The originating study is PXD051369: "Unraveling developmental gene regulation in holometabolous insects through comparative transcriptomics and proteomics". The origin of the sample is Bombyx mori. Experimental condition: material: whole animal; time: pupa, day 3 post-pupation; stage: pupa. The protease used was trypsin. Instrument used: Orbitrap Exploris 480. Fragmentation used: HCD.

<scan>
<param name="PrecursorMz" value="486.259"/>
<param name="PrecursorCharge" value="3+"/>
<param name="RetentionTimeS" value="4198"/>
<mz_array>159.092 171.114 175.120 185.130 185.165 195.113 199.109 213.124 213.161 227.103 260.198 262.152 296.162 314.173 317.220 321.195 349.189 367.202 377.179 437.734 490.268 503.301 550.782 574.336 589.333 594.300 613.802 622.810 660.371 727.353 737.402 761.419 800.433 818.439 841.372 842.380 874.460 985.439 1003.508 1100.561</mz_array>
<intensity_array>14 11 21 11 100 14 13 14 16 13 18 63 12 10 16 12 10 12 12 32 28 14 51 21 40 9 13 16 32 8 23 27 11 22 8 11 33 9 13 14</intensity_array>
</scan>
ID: VIGSPEHYAWGIK (firm, 99%)
Modifications: none
Calculated mass: 1455.7510 Da
Share of listed intensity explained: 53%
Order not fixed by the main ion series: V1-I2, I12-K13
Peak identities: 159.092: Imm-W, 171.114: internal IG, 185.165: a2, 199.109: internal PE-CO, 213.161: b2, 227.103: internal PE, 260.198: y2, 317.220: y3, 437.734: y7 2+, 503.301: y4, 550.782: y9 2+, 574.336: y5, 594.300: y10 2+, 613.802: y11-H2O 2+, 622.810: y11 2+, 737.402: y6, 874.460: y7, 1003.508: y8, 1100.561: y9